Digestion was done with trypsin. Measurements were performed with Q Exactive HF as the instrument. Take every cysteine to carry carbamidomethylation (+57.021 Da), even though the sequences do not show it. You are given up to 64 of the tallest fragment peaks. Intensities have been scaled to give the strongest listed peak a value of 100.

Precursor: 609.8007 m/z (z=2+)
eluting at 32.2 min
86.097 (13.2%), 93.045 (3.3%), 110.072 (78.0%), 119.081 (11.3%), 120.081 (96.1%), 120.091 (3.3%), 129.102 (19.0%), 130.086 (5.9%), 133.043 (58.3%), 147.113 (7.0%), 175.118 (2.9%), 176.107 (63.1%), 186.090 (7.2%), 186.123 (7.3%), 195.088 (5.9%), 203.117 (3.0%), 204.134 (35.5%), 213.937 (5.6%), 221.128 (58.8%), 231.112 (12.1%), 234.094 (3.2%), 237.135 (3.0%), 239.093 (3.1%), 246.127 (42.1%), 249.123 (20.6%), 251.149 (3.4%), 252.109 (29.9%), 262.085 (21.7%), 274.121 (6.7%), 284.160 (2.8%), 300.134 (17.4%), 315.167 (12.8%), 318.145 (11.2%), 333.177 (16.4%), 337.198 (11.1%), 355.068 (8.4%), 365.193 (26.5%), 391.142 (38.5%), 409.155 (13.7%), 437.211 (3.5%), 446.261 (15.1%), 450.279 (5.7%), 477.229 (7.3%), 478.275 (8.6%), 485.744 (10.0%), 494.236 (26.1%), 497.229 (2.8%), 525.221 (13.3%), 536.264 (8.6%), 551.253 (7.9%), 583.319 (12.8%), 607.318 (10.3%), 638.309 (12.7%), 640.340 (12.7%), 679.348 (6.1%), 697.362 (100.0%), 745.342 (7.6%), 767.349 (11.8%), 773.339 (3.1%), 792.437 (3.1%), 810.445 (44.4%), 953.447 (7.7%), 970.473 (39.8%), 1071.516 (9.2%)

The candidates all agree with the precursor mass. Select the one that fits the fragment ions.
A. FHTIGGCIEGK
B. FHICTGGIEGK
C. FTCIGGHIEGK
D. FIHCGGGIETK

C, namely FTCIGGHIEGK. A count of matched b and y ions gives 7 for A, 7 for B, 15 for C and 3 for D.

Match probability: 99%
Fragment annotation:
* 147.113 = y1
* 204.134 = y2
* 333.177 = y3
* 446.261 = y4
* 583.319 = y5
* 640.340 = y6
* 697.362 = y7
* 810.445 = y8
* 970.473 = y9
* 485.744 = y9 2+
* 1071.516 = y10
* 536.264 = y10 2+
* 249.123 = b2
* 409.155 = b3
* 773.339 = b7
* 129.102 = y1-H2O
* 130.086 = y1-NH3
* 186.123 = y2-H2O
* 315.167 = y3-H2O
* 679.348 = y7-H2O
* 792.437 = y8-H2O
* 953.447 = y9-NH3
* 477.229 = y9-NH3 2+
* 231.112 = b2-H2O
* 391.142 = b3-H2O
* 221.128 = a2
* 745.342 = a7
* 195.088 = internal GH
* 246.127 = internal CI-CO
* 251.149 = internal HI
* 252.109 = internal GGH
* 262.085 = internal TC
* 274.121 = internal CI
* 365.193 = internal IGGH
* 437.211 = internal GHIE
* 86.097 = immonium L/I
* 110.072 = immonium H
* 120.081 = immonium F
* 133.043 = immonium C(cam)